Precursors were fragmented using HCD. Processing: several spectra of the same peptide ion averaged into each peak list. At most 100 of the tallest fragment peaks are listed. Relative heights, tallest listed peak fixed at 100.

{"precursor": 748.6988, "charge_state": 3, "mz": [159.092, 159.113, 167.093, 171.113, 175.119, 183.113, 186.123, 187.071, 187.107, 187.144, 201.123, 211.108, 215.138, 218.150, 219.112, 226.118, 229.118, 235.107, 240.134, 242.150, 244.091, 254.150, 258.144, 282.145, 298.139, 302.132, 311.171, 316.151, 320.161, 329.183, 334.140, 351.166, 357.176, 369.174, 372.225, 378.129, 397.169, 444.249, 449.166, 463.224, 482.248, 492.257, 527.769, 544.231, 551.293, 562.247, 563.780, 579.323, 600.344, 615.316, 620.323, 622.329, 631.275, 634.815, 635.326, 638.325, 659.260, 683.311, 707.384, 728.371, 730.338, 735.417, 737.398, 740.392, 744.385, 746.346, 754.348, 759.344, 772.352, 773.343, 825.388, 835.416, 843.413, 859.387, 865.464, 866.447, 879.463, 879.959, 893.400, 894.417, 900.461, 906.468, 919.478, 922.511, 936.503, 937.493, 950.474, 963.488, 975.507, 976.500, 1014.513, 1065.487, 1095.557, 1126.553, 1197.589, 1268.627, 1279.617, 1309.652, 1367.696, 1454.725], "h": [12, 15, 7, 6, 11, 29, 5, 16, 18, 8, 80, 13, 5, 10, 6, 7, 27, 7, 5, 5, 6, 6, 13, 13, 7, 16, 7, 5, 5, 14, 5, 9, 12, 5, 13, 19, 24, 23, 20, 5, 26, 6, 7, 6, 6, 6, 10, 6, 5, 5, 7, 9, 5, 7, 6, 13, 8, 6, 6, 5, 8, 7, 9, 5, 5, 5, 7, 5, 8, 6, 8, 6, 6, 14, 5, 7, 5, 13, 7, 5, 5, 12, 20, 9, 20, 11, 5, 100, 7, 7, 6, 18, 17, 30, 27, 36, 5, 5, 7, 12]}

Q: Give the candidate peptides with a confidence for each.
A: EVADFDISVAAYPEVH[Carbamidomethyl]PEAK, almost certain

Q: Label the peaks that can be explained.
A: y2 218.150, y4 444.249, y5 638.325, y6 737.398, y8 963.488, y8(2+) 482.248, y9 1126.553, y9(2+) 563.780, y10 1197.589, y11 1268.627, y11(2+) 634.815, y12 1367.696, y13 1454.725, b2 229.118, b5 562.247, y3-H2O 329.183, b2-H2O 211.108, b3-H2O 282.145, b4-H2O 397.169, b7-H2O 772.352, b8-H2O 859.387, a2 201.123, int. SV-CO 159.113, int. VA 171.113, int. AD 187.071, int. SV 187.107, int. AY 235.107, int. SVA-H2O 240.134, int. VAA 242.150, int. SVA 258.144, int. PEA 298.139, int. DIS 316.151, int. ADF 334.140, int. DFD 378.129, int. ADFD 449.166, int. FDIS 463.224, int. PEVH[Carbamidomethyl]PE 746.346, y11(2+)+i 635.326, b7-H2O+i 773.343

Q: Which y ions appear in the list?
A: y2, y4, y5, y6, y8, y9, y10, y11, y12 and y13.

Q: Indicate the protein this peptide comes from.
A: 5,10-methylenetetrahydrofolate reductase (metF, P0AEZ1), residues 141 to 160.

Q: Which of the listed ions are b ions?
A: b2 and b5.

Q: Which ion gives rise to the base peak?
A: m/z 963.488 corresponds to y8, i.e. the last 8 residues (PEVHPEAK), charge 1+.